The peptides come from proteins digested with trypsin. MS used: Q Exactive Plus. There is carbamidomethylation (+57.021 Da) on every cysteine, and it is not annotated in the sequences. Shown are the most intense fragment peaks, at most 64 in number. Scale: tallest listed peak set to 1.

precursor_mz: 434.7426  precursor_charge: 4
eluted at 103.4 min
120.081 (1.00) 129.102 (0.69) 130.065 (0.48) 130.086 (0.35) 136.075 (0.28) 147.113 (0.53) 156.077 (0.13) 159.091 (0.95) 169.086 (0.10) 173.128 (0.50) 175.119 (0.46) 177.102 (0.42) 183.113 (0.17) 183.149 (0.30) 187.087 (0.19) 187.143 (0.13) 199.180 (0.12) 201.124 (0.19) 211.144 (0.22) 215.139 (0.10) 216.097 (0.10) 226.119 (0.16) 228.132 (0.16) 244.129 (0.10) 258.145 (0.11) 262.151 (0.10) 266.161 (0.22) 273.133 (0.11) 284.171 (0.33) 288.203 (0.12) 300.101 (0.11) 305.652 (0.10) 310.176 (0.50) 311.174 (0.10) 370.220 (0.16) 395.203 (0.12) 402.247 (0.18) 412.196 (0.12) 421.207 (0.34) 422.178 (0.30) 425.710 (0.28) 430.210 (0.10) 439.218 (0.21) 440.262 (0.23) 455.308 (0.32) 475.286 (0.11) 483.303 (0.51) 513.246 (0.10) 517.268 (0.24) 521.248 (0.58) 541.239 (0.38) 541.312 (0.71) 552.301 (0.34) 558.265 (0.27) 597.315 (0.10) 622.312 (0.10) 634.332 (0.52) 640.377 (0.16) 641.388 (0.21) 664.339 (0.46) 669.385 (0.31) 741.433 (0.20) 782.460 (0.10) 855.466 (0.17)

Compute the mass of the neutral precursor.
Result 1734.941 Da; calc: (m/z − 1.00728) × 4.

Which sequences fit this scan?
DKWQPLLNTVTGVHK
Probability correct: 99%

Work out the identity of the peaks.
| m/z | ion |
|---|---|
| 129.102 | y_1-H2O |
| 130.086 | y_1-NH3 |
| 147.113 | y_1 |
| 159.091 | imm W |
| 226.119 | b_2-H2O |
| 244.129 | b_2 |
| 258.145 | internal-VTG |
| 262.151 | y_5-H2O++ |
| 266.161 | y_2-H2O |
| 284.171 | y_2 |
| 395.203 | internal-TGVH |
| 412.196 | b_3-H2O |
| 430.210 | b_3 |
| 440.262 | y_4 |
| 541.239 | b_4-NH3 |
| 541.312 | y_5 |
| 558.265 | b_4 |
| 640.377 | y_6 |
| 741.433 | y_7 |
| 855.466 | y_8 |

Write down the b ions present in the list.
b2, b3 and b4.

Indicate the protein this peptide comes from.
E3 ubiquitin-protein ligase HERC2 (Herc2, Q4U2R1), residues 1605 to 1619 (not unique: other genes encoding it, 1).

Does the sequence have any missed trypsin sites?
1 (after K2).

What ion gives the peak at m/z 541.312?
mz=541.312; ion=y_5; description=the last 5 residues (TGVHK), charge 1+